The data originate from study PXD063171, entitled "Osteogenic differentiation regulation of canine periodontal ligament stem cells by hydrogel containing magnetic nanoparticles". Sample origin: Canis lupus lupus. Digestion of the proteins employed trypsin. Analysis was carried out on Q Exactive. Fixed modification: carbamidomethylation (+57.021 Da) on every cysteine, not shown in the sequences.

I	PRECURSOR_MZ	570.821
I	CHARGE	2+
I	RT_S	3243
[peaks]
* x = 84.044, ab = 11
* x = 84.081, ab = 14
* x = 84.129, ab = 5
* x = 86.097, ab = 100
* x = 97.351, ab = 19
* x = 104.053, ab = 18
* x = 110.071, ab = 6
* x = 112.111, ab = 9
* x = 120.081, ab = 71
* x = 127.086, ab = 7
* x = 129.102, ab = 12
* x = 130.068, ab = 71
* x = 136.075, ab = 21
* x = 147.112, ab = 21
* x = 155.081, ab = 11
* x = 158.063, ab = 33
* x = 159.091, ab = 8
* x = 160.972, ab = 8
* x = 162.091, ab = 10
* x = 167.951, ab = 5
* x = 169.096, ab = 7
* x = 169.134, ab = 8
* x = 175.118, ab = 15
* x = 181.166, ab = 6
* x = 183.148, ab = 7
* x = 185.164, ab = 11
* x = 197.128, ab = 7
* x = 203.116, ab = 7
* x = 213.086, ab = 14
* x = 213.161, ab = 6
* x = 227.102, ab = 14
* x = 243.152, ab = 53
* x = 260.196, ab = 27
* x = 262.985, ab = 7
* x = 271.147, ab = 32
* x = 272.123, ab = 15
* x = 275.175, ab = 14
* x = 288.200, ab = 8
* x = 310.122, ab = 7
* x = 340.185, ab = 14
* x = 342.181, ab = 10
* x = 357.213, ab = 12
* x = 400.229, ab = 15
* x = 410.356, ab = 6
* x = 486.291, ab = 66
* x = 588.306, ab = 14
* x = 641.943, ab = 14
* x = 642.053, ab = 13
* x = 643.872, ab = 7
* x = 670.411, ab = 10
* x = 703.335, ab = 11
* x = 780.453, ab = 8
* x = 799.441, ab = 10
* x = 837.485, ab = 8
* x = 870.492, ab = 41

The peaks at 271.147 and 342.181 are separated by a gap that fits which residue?
The step is 71.034; alanine (A) has residue mass 71.037 and matches it.

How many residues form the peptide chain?
10 residues long.

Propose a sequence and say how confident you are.
(+26.02)-MIAEAIPELK (85%)

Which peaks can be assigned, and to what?
147.112 [y1+], 260.196 [y2+], 486.291 [y4+], 670.411 [y6+], 799.441 [y7+], 400.229 [y7++], 870.492 [y8+], 158.063 [b1+], 271.147 [b2+], 342.181 [b3+], 129.102 [y1-H2O+], 130.068 [a1+], 243.152 [a2+], 227.102 [internal PE], 272.123 [internal AEA], 340.185 [internal IPE], 84.044 [immonium E-H2O], 84.081 [immonium K-NH3], 86.097 [immonium L/I], 104.053 [immonium M]

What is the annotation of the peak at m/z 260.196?
m/z 260.196: y2+, the last 2 residues (LK), charge 1+.

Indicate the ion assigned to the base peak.
For m/z 86.097, the assignment is immonium L/I: the immonium ion of leucine or isoleucine.